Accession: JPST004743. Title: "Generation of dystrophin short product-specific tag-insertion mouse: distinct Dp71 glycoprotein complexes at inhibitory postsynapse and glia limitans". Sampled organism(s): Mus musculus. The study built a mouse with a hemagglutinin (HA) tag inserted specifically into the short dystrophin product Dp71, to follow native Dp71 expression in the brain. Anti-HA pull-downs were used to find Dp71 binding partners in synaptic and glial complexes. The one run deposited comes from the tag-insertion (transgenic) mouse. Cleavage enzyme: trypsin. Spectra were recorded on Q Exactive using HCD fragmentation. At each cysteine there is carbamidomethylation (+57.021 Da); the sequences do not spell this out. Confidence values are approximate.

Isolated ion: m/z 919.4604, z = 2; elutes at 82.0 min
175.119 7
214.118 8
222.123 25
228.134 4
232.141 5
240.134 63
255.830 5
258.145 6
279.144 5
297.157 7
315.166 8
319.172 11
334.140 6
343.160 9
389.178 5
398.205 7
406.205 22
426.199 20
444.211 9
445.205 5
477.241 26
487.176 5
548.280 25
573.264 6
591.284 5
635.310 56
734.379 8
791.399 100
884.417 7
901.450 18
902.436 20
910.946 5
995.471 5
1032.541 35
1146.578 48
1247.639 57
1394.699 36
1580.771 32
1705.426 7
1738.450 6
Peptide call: EKGEFTNLQGVSAASSGR (confident, 99%)
Molecular formula: C76H124N24O29
Monoisotopic mass: 1836.8966 Da
Intensity explained: 87%
Bond coverage: 15 of 17
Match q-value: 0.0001
Species: Mus musculus
Precursor neutral mass: 1836.906 Da
Stretches of unproven order: E1-K2, L8-Q9
What each peak is: 175.12 y1, 228.13 int(NL), 232.14 y2, 240.13 b2-H2O, 258.15 b2, 297.16 b3-H2O, 315.17 b3, 319.17 y3, 334.14 int(GEF), 389.18 y4-NH3, 406.21 y4, 426.20 b4-H2O, 444.21 b4, 477.24 y5, 548.28 y6, 573.26 b5-H2O, 591.28 b5, 635.31 y7, 734.38 y8, 791.40 y9, 901.45 b8-H2O, 902.44 b8-NH3, 910.95 prec-NH3^2+, 1032.54 y11, 1146.58 y12, 1247.64 y13, 1394.70 y14, 1580.77 y16